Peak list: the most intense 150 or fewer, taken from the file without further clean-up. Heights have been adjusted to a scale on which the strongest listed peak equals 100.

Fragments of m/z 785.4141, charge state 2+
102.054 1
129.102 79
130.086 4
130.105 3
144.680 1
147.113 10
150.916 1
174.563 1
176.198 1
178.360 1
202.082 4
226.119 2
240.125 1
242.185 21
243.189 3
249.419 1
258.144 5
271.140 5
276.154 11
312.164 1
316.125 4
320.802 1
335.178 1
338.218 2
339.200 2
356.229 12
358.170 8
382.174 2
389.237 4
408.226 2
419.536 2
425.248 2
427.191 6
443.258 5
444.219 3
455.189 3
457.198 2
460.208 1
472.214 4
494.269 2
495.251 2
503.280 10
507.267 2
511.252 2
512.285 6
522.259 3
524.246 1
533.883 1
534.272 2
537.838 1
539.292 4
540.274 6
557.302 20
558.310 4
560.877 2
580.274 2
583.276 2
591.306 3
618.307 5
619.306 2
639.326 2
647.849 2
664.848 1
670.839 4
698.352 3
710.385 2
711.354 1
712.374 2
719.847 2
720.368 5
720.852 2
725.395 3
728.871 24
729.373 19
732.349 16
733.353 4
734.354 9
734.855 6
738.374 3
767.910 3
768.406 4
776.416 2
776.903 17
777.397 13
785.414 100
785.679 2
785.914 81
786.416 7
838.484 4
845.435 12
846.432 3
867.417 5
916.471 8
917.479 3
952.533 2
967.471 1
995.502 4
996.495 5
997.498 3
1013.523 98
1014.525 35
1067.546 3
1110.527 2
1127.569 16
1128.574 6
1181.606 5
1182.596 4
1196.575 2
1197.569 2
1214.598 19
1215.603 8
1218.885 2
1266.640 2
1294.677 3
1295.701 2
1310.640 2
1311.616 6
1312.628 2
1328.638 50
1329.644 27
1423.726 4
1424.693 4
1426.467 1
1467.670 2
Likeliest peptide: IKNSNPALNDNLEK
Match confidence: 0.99
Close rivals: none found
Calculated monoisotopic mass: 1568.8158 Da; Matched intensity: 86%; Cleavages seen: 13 of 13; From protein: Chloride intracellular channel protein 1 (CLIC1, O00299); Residues: 118-131; Taxon: Homo sapiens; Observed mass: 1568.814 Da
Fragment assignments:
imm(E): 102.05
y1-H2O: 129.10
y1-NH3: 130.09
y1-H2O 13C: 130.11
y1: 147.11
int NS: 202.08
b2: 242.19
b2 13C: 243.19
y2-H2O: 258.14
y2: 276.15
int NSN: 316.13
b3-H2O: 338.22
b3-NH3: 339.20
b3: 356.23
y3: 389.24
b4-H2O: 425.25
b4: 443.26
int KNSN: 444.22
y4: 503.28
y9²⁺: 507.27
int PALND: 511.25
b10²⁺: 534.27
b5-H2O: 539.29
b5-NH3: 540.27
b5: 557.30
b5 13C: 558.31
b11²⁺: 591.31
y5: 618.31
y5 13C: 619.31
b12-NH3²⁺: 639.33
b12²⁺: 647.85
y13-NH3²⁺: 720.37
b7: 725.40
y13²⁺: 728.87
y13²⁺ 13C: 729.37
y6: 732.35
y6 13C: 733.35
parent-H2O²⁺: 776.42
parent-NH3²⁺: 776.90
parent-NH3²⁺ 13C: 777.40
parent²⁺: 785.41
parent²⁺ 13C: 785.91
parent²⁺ 13C2: 786.42
b8: 838.48
y7: 845.44
y7 13C: 846.43
y8: 916.47
y8 13C: 917.48
b9: 952.53
y9-H2O: 995.50
y9-NH3: 996.50
y9-NH3 13C: 997.50
y9: 1013.52
y9 13C: 1014.53
b10: 1067.55
y10-NH3: 1110.53
y10: 1127.57
y10 13C: 1128.57
b11: 1181.61
y11-H2O: 1196.58
y11-H2O 13C: 1197.57
y11: 1214.60
y11 13C: 1215.60
b12: 1294.68
y12-H2O: 1310.64
y12-NH3: 1311.62
y12-NH3 13C: 1312.63
y12: 1328.64
y12 13C: 1329.64
b13: 1423.73

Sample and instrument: Species sampled: Homo sapiens. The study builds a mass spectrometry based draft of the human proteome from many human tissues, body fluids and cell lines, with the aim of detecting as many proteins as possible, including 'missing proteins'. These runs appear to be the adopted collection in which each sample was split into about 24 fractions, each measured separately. The experiment used HCD for fragmentation.